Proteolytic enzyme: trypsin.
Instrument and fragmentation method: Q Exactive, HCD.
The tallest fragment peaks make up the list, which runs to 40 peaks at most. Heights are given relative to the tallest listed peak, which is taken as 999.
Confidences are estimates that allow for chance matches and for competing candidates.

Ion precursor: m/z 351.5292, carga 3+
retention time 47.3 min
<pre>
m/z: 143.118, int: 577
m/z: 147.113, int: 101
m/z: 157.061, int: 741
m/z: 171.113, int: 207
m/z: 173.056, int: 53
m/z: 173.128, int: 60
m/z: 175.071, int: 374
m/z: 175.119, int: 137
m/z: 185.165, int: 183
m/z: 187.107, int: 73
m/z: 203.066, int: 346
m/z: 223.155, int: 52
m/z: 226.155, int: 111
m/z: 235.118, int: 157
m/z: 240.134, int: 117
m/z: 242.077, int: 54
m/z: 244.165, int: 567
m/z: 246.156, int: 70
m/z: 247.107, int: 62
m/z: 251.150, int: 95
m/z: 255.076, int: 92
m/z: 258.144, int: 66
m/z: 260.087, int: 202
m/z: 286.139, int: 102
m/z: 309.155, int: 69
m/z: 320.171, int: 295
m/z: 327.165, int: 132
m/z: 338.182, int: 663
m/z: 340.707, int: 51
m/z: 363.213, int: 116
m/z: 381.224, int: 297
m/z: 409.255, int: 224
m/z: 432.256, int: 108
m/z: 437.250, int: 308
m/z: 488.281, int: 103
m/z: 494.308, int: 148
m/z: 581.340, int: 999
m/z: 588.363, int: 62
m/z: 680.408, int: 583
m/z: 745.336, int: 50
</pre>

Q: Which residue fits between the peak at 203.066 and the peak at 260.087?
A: The residue mass of glycine (G) is 57.021, which matches the gap of 57.021.

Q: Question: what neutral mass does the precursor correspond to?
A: Computed: 1051.566 Da. Method: (m/z − 1.00728) × 3.

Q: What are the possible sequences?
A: SDGLVSIHPK
Certainty: high, 99%
Alternatives: none

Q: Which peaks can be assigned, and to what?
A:
581.340 → y5
338.182 → int(SIH)
680.408 → y6
143.118 → int(GL-CO)
244.165 → y2
175.071 → a2
203.066 → b2
437.250 → int(VSIH)
381.224 → y3
320.171 → int(SIH-H2O)
171.113 → int(GL)
260.087 → b3
235.118 → int(HP)
494.308 → y4
363.213 → y3-H2O
226.155 → y2-H2O
286.139 → int(DGL)
147.113 → y1
251.150 → int(IH)
187.107 → int(VS)
242.077 → b3-H2O
173.056 → int(DG)
223.155 → int(IH-CO)
340.707 → y6++